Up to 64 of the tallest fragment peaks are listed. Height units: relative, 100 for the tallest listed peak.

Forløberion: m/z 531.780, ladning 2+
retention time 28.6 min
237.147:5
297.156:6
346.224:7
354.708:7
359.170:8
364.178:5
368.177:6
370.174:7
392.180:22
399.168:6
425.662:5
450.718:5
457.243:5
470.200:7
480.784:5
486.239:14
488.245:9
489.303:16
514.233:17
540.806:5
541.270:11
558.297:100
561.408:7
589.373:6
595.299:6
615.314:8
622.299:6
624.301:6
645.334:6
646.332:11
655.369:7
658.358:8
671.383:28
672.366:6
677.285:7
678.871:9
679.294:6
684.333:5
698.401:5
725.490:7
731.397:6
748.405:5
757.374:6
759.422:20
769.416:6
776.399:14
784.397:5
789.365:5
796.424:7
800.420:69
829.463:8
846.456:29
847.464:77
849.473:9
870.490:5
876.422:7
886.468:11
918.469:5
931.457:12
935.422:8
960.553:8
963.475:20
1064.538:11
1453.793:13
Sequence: VYEIPQASR - very strong, 98%
PTMs: none
Theoretical neutral mass: 1061.5506 Da
Matched intensity: 33%
Bond coverage: 4 of 8
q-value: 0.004
Measured neutral mass: 1061.545 Da
Matched peaks: 297.156 internal PQA | 392.180 b3 | 541.270 y5-NH3 | 558.297 y5 | 671.383 y6 | 784.397 b7-NH3 | 800.420 y7 | 963.475 y8

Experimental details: Proteins were digested with trypsin. Data acquired on timsTOF Pro.